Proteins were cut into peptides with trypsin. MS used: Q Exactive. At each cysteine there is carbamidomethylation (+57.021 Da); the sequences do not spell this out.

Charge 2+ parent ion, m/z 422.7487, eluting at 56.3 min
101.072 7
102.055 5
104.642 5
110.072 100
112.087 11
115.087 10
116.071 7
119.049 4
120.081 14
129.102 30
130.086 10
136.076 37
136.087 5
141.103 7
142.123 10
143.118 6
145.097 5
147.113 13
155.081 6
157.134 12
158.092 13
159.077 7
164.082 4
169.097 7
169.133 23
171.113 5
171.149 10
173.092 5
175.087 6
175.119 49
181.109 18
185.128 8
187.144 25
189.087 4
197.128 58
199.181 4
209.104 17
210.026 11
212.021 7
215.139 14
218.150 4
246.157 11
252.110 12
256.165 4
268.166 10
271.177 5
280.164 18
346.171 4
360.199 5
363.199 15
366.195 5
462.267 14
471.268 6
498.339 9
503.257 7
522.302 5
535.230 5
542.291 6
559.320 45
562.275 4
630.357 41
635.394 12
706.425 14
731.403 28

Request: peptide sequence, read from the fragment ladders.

The neutral mass calculated from the precursor m/z 422.7487 and charge 2+ is 843.483 Da.

The y-ion series, read from the C-terminus, with a start of 19.018 (water plus a proton):
y1 175.119: +156.101 = R
y3 363.199: +188.080 = a mass that would fit G + M, or S + T
y4 462.267: +99.068 = V
y5 559.320: +97.053 = P
y6 630.357: +71.037 = A
y7 731.403: +101.046 = T
The whole peptide (MH+) lies 113.09 above the last y ion, matching L/I

Reading, N- to C-terminus: LTAPV<188.080>R (unresolved stretches are given as masses). Read L as L or I.

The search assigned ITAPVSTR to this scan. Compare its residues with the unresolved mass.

Gap 188.080 -> ST (188.080)
Total: 843.481 Da calculated, 843.483 Da from the precursor.

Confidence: near certain, 99%
Peaks accounted for: 112.087 [imm(R-NH3)] | 158.092 [y1-NH3] | 175.119 [y1] | 187.144 [a2] | 197.128 [b2-H2O] | 215.139 [b2] | 268.166 [b3-H2O] | 280.164 [y5++] | 346.171 [y3-NH3] | 363.199 [y3] | 462.267 [y4] | 542.291 [y5-NH3] | 559.320 [y5] | 630.357 [y6] | 731.403 [y7]